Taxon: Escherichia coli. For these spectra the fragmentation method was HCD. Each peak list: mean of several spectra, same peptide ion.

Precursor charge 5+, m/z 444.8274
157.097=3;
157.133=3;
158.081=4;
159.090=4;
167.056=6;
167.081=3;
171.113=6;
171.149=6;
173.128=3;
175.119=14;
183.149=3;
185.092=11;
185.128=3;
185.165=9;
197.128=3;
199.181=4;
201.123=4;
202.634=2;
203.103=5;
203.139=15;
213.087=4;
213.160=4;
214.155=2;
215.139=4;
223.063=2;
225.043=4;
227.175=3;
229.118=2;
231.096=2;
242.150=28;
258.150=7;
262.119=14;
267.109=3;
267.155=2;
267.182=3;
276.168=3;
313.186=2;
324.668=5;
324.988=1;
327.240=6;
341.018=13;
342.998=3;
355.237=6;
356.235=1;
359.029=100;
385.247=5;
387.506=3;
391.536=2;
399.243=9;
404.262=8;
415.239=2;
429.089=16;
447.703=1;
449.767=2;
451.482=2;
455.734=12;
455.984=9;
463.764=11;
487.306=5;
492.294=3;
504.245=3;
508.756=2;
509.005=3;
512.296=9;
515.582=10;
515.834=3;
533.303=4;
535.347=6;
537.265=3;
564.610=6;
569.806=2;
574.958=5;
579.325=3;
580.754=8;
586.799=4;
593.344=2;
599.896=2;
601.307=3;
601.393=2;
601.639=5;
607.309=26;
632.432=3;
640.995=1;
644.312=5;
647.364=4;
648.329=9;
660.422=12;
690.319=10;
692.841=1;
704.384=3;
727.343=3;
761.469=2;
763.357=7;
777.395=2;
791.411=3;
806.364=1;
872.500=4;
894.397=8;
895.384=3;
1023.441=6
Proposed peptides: {"GLETPLRPPVHEMDN(deam)ETRK": "99%"}
Modifications: deamidation on N15 | Calculated monoisotopic mass: 2219.1005 Da | Matched intensity: 18% | Bond coverage: 13 of 18 | Taxon: Escherichia coli | Residues whose order the peaks leave open: G1-L2, P8-V10, T17-K19
Peak assignments:
mz,ion
171.113,b2
202.634,y3++
258.150,y4-H2O++
267.155,y4++
324.668,y5++
387.506,y9+++
404.262,y3
447.703,y7++
533.303,y4
537.265,y13+++
574.958,y14+++
580.754,y9++
607.309,y15+++
640.995,y16+++
648.329,y5
727.343,y12++
763.357,y6
894.397,y7
1023.441,y8